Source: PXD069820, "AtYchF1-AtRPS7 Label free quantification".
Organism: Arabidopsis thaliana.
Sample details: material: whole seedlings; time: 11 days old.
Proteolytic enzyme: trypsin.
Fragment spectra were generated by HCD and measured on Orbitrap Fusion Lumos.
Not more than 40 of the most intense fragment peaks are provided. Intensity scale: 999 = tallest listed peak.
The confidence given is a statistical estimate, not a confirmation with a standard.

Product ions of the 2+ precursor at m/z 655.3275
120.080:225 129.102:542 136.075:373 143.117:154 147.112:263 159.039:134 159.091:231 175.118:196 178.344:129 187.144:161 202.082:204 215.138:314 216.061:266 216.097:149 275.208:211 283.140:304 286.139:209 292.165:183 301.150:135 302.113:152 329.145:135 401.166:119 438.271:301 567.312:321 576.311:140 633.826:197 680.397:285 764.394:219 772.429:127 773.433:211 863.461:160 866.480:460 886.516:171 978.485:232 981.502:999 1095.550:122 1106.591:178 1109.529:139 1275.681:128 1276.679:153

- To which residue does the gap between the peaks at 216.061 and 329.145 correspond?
  Subtraction gives 113.084, which matches the residue mass of leucine or isoleucine (L/I) (113.084).

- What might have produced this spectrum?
  * (+43.01)-DGIDWLEYKK (0.90)

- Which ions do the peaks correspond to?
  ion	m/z
y1	147.112
y2	275.208
y3	438.271
y4	567.312
y5	680.397
y6	866.480
y7	981.502
y9 2+	576.311
b1	159.039
b2	216.061
b3	329.145
y1-H2O	129.102
a3	301.150
GID internal	286.139
YK internal	292.165
DW internal	302.113
immonium Y	136.075
immonium W	159.091

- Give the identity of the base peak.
  For m/z 981.502, the assignment is y7: the last 7 residues (DWLEYKK), charge 1+.

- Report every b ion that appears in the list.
  b1, b2 and b3.

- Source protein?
  Ferredoxin--NADP reductase, leaf isozyme 1, chloroplastic (LFNR1, Q9FKW6), residues 338 to 347 (not unique: other genes encoding it, 4).

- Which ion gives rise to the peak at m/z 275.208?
  The peak at m/z 275.208 belongs to y2, i.e. the last 2 residues (KK), charge 1+.